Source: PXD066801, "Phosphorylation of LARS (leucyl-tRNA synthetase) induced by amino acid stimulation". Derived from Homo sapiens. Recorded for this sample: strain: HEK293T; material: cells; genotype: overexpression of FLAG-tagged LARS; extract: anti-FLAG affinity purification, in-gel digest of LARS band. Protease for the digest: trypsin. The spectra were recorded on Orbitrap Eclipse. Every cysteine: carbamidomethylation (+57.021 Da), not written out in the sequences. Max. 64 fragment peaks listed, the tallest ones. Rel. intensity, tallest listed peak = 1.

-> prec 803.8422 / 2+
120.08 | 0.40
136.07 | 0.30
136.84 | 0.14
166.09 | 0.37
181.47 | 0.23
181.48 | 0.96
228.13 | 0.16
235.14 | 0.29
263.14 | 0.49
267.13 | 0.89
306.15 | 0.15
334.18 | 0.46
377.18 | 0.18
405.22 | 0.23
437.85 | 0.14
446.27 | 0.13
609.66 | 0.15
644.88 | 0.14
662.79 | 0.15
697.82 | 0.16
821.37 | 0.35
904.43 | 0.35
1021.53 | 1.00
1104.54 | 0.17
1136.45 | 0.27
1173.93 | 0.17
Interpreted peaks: y1 +F 166.09, y2 +T 267.13, b2 +VY 263.14, b3 +A 334.18, b4 +A 405.22, b8 821.37, a2 235.14, int YAA 306.15, int YAAA 377.18, immonium F 120.08, immonium Y 136.07
Rank 1: VYAAATEDMDCLTF
Confidence: high
Other candidates: none
Modified residues: only the fixed ones; Precursor mass error: +0.5 ppm; Bond coverage: 6 of 13; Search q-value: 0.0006; From protein: Flap endonuclease 1 (FEN1, P39748); Taxon: Homo sapiens; Observed mass: 1605.670 Da